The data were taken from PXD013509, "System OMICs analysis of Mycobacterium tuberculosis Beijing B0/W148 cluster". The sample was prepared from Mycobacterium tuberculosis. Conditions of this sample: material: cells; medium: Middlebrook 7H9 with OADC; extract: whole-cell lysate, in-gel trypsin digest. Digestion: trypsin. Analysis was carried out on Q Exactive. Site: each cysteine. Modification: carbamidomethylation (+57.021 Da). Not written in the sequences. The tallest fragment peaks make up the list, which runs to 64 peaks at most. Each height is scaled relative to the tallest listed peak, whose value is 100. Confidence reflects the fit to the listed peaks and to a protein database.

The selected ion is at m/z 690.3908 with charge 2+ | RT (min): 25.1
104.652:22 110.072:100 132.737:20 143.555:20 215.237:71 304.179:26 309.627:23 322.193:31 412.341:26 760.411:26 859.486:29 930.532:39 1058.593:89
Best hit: ALHGAAVATAVATAR
Match probability: 0.60
Precursor neutral mass: 1378.767 Da
Fragment matches:
| m/z | ion |
|---|---|
| 110.072 | imm. H |
| 304.179 | b3-H2O |
| 322.193 | b3 |
| 859.486 | y9 |
| 930.532 | y10 |
| 1058.593 | y12 |